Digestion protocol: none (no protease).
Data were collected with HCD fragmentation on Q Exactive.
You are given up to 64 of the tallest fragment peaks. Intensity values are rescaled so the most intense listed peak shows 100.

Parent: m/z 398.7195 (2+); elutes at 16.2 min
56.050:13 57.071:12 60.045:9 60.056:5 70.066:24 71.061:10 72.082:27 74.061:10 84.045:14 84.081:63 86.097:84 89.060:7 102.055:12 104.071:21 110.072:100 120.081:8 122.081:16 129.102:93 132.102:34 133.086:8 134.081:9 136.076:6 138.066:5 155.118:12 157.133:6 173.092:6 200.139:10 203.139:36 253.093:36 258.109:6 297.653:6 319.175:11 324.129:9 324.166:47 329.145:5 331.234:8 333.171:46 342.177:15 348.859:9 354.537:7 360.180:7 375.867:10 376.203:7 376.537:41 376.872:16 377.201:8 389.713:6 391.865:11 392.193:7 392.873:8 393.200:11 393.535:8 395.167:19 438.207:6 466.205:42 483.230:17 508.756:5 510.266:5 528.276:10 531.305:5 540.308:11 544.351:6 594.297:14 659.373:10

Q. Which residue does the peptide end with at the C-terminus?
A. The residue is leucine or isoleucine (L/I).

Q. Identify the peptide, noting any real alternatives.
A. HDAAAKAL (0.99)

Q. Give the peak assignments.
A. y1+ = 132.10, y2+ = 203.14, y3+ = 331.23, y7+ = 659.37, b2+ = 253.09, b3+ = 324.13, b4+ = 395.17, b5+ = 466.21, b6+ = 594.30, b6++ = 297.65, b7++ = 333.17, b7-H2O++ = 324.17, a5+ = 438.21, parent-H2O++ = 389.71, internal AK = 200.14, internal DAA = 258.11, internal DAAA = 329.15, imm. K-NH3 = 84.08, imm. L/I = 86.10, imm. H = 110.07

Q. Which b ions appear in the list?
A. b2, b3, b4, b5, b6 and b7.

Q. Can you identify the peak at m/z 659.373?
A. m/z 659.373 is y7+: the last 7 residues (DAAAKAL), charge 1+.

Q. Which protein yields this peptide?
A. Double-stranded RNA-binding protein Staufen homolog 1 (STAU1, O95793), residues 150 to 157.

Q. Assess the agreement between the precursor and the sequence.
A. The expected m/z is 398.7192, making the error +0.7 ppm.